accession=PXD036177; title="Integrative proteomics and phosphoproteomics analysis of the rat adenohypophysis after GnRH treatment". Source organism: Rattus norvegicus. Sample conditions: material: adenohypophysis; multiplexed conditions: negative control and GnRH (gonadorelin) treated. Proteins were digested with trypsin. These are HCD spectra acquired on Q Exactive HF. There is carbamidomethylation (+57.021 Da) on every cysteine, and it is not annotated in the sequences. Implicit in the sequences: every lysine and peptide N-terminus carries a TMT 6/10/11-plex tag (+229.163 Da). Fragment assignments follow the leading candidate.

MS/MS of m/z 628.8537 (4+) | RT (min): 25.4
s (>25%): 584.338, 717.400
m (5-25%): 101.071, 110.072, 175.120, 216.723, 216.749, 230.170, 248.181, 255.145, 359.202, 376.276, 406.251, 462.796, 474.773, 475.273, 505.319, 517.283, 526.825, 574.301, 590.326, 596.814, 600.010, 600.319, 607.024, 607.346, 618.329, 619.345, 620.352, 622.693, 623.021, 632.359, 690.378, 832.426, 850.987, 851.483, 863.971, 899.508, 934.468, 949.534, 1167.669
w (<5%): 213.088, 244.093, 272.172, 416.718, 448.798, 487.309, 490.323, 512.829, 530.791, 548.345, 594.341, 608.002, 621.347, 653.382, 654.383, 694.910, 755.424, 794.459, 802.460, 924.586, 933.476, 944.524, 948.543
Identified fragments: 376.276 is y1, 944.524 is y6, 694.910 is y8++, 802.460 is y10++, 850.987 is y11++, 899.508 is y12++, 600.010 is y12+++, 632.359 is y13+++, 517.283 is b3, 618.329 is b4, 600.319 is b4-H2O, 101.071 is Imm-Q, 230.170 is intact tag, 851.483 is y11++ iso1
Interpretation: ADTTPPPSQSKPEDNLK
Chance of being right: 99%
Elemental formula: C101[13C]12H185N24[15N]3O36 | Monoisotopic mass: 2511.3789 Da | Intensity explained: 22% | Backbone bonds with an ion: 8 of 16 | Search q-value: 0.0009 | Organism: Rattus norvegicus | Measured neutral mass: 2511.386 Da | Stretches of unproven order: A1-T3, S8-Q9, S10-K11, P12-L16